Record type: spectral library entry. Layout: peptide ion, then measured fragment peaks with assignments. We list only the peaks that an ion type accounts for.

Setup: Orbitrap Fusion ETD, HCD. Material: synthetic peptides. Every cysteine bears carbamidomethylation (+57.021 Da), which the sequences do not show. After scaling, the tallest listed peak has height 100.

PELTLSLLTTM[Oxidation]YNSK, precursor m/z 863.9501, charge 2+
129.1026 4 y1-H2O+
136.0751 3 immonium Y
147.1127 3 y1+
197.1275 2 int LT-H2O
199.1072 32 a2+
215.1387 7 int LT
227.1023 100 b2+
234.1449 9 y2+
312.1916 5 a3+
340.1863 58 b3+
348.1871 10 y3+
413.2417 2 a4+
423.2231 44 b4-H2O+
441.2337 30 b4+
493.2350 3 y4-H2O+
511.2513 15 y4+
526.3253 16 a5+
536.3100 15 b5-H2O+
554.3180 12 b5+
594.2894 8 y5-CH4SO+
623.3352 15 b6-H2O+
641.3498 9 b6+
658.2851 12 y5+
695.3356 10 y6-CH4SO+
726.4406 5 a7+
736.4274 6 b7-H2O+
754.4337 6 b7+
759.3303 22 y6+
796.3833 24 y7-CH4SO+
854.9464 10 p-H2O++
860.3824 41 y7+
909.4686 22 y8-CH4SO+
973.4667 42 y8+
1022.5475 14 y9-CH4SO+
1023.5658 2 y9-CH4SO+ iso1
1086.5485 23 y9+
1109.5804 34 y10-CH4SO+
1155.5692 2 y10-H2O+
1173.5809 47 y10+
1222.6702 17 y11-CH4SO+
1286.6608 16 y11+
1323.7133 14 y12-CH4SO+
1387.7191 18 y12+
1436.7952 9 y13-CH4SO+
1500.7942 12 y13+
Certainty: very strong